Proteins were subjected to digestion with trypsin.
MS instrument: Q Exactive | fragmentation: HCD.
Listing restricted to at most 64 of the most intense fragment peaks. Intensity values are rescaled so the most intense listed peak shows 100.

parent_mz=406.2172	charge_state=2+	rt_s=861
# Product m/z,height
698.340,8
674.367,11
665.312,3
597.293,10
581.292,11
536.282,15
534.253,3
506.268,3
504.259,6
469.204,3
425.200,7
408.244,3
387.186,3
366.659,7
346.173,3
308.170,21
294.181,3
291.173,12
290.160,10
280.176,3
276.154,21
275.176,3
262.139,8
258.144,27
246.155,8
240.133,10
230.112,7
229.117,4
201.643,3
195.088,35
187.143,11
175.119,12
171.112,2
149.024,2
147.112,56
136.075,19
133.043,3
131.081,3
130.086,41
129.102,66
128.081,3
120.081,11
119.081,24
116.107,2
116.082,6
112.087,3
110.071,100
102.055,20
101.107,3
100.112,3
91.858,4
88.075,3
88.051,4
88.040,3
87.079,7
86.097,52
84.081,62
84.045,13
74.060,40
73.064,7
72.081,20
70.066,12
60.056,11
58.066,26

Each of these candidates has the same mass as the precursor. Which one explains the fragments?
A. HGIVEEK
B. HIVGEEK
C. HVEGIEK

A, which is HGIVEEK. Count the b and y ions that match: 7 for A, 4 for B and 4 for C.

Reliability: 0.99
Peak identities: Imm-V 72.081, Imm-E-H2O 84.045, Imm-K-NH3 84.081, Imm-L/I 86.097, Imm-K 101.107, Imm-E 102.055, Imm-H 110.071, y1-H2O 129.102, y1-NH3 130.086, y1 147.112, int GI 171.112, b2 195.088, int VE 229.117, y2-H2O 258.144, y2 276.154, a3 280.176, b3-H2O 290.160, b3 308.170, y3-H2O 387.186, y4 504.259, b5 536.282, y6 674.367